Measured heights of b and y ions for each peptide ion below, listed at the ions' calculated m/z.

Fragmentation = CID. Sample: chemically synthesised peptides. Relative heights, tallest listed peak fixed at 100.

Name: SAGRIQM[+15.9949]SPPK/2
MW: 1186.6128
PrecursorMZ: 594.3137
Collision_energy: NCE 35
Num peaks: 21
244.166 21 y(2)
341.218 85 y(3)
372.199 11 b(4)
408.718 4 y(7)^2
424.208 9 b(8)^2
428.250 20 y(4)
472.735 14 b(9)^2
485.283 7 b(5)
486.768 2 y(8)^2
515.279 9 y(9)^2
521.261 13 b(10)^2
550.798 4 y(10)^2
575.286 13 y(5)
613.342 20 b(6)
703.344 8 y(6)
760.377 24 b(7)
816.428 10 y(7)
847.409 100 b(8)
944.462 4 b(9)
1029.551 1 y(9)
1041.515 1 b(10)

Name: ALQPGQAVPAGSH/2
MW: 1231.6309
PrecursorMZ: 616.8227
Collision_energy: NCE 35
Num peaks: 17
185.128 2 b(2)
300.130 2 y(3)
313.187 18 b(3)
371.167 3 y(4)
412.206 1 y(9)^2
460.733 11 y(10)^2
467.261 3 b(5)
468.220 35 y(5)
524.762 34 y(11)^2
567.289 9 y(6)
581.304 5 y(12)^2
595.320 7 b(6)
638.326 5 y(7)
666.357 4 b(7)
765.425 27 b(8)
766.384 9 y(8)
920.458 100 y(10)

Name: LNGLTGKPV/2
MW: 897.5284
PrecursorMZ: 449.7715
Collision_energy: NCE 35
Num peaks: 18
200.631 2 y(4)^2
215.139 26 y(2)
228.134 20 b(2)
285.156 11 b(3)
336.208 9 y(7)^2
342.706 4 b(7)^2
343.234 7 y(3)
391.232 54 b(8)^2
393.229 100 y(8)^2
398.240 22 b(4)
400.255 52 y(4)
499.287 7 b(5)
501.303 57 y(5)
614.387 9 y(6)
671.409 43 y(7)
684.404 22 b(7)
781.457 7 b(8)
785.452 7 y(8)

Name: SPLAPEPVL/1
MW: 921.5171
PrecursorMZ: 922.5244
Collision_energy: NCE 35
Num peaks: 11
298.176 3 b(3)
328.223 37 y(3)
369.213 10 b(4)
457.266 1 y(4)
466.266 2 b(5)
554.318 100 y(5)
595.309 31 b(6)
625.356 29 y(6)
738.440 5 y(7)
791.430 30 b(8)
835.492 2 y(8)

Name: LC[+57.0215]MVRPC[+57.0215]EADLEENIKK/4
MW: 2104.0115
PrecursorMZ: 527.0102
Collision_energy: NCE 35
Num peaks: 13
274.122 6 b(2)
437.256 8 y(7)^2
502.335 1 y(4)
567.626 14 y(14)^3
611.306 100 y(15)^3
616.765 6 b(10)^2
631.377 2 y(5)
660.332 1 b(5)
664.650 44 y(16)^3
673.307 2 b(11)^2
723.351 2 y(12)^2
737.828 1 b(12)^2
760.420 2 y(6)

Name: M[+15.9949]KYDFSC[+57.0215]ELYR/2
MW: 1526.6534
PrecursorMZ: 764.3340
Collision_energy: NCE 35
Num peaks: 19
276.138 14 b(2)
338.182 8 y(2)
439.201 20 b(3)
451.266 12 y(3)
554.228 22 b(4)
580.309 7 y(4)
690.816 12 y(10)^2
701.296 16 b(5)
740.340 18 y(5)
788.328 4 b(6)
827.372 51 y(6)
948.359 2 b(7)
974.440 61 y(7)
1077.402 6 b(8)
1089.467 86 y(8)
1190.486 8 b(9)
1252.530 100 y(9)
1353.549 6 b(10)
1380.625 2 y(10)

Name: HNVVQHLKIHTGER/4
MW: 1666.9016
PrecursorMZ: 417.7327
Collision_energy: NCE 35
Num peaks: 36
175.119 12 y(1)
225.627 5 b(4)^2
231.619 12 y(4)^2
252.109 24 b(2)
289.656 4 b(5)^2
300.148 7 y(5)^2
304.162 3 y(2)
319.519 3 b(8)^3
351.178 36 b(3)
356.690 7 y(6)^2
357.214 3 b(9)^3
358.185 100 b(6)^2
361.183 28 y(3)
364.209 26 y(9)^3
402.900 95 b(10)^3
406.895 26 y(10)^3
436.583 14 b(11)^3
439.918 9 y(11)^3
450.246 43 b(4)
455.590 1 b(12)^3
462.231 47 y(4)
472.941 32 y(12)^3
477.280 47 y(8)^2
478.775 11 b(8)^2
498.604 16 b(13)^3
510.955 57 y(13)^3
535.317 11 b(9)^2
545.809 63 y(9)^2
578.305 42 b(5)
599.290 9 y(5)
603.846 18 b(10)^2
609.839 8 y(10)^2
659.373 20 y(11)^2
712.374 8 y(6)
715.363 7 b(6)
840.469 4 y(7)

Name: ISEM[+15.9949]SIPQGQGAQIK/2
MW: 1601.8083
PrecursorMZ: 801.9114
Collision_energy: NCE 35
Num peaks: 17
459.293 2 y(4)
477.201 2 b(4)
516.314 4 y(5)
564.233 4 b(5)
637.332 2 y(12)^2
644.373 2 y(6)
677.317 16 b(6)
701.394 6 y(7)
745.369 2 y(14)^2
774.370 2 b(7)
926.505 100 y(9)
1039.589 4 y(10)
1087.509 2 b(10)
1126.621 3 y(11)
1215.567 1 b(12)
1343.626 2 b(13)
1456.710 3 b(14)